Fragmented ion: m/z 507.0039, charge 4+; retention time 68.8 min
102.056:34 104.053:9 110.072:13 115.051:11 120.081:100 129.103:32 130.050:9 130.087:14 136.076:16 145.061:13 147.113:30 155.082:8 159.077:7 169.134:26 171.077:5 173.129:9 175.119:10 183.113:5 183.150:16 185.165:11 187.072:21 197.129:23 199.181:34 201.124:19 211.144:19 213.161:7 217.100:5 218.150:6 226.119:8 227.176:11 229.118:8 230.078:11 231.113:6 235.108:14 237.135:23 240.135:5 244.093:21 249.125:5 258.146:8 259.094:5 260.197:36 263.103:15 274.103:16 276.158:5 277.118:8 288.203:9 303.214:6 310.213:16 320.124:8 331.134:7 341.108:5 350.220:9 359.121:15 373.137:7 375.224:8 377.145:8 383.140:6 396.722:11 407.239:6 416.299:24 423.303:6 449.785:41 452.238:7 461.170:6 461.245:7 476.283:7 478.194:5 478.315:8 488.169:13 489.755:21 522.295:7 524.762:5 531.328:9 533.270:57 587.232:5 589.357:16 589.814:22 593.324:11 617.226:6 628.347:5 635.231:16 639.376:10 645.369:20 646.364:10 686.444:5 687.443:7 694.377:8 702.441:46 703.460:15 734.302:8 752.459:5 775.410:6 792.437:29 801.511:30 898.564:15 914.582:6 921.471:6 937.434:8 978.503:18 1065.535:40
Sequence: FDGGEEVLISGEFNDLRK
P(correct): 99%
Calculated monoisotopic mass: 2023.9851 Da
Share of listed intensity explained: 46%
Bond coverage: 15 of 17
Species: Homo sapiens
Residues the ladder does not order: F1-D2
Ions assigned:
  102.056 Imm-E
  120.081 Imm-F
  129.103 y1-H2O
  130.087 y1-NH3
  147.113 y1
  230.078 internal DGG
  235.108 a2
  240.135 internal ISG-H2O
  244.093 internal GGE
  258.146 internal ISG
  263.103 b2
  274.103 internal SGE
  303.214 y2
  320.124 b3
  359.121 internal DGGE
  373.137 internal GGEE
  377.145 b4
  396.722 y6^2+
  416.299 y3
  452.238 y7-H2O^2+
  461.245 y7^2+
  489.755 y8^2+
  524.762 y9-NH3^2+
  531.328 y4
  533.270 y9^2+
  589.814 y10^2+
  617.226 b6-H2O
  628.347 y5-NH3
  635.231 b6
  645.369 y5
  734.302 b7
  775.410 y6-NH3
  792.437 y6
  978.503 y8
  1065.535 y9

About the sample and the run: Source organism: Homo sapiens. Conditions of this sample: material: liver tissue; method: LC-MS/MS, Q Exactive HF. The digest was prepared with trypsin. The spectra were recorded with HCD fragmentation.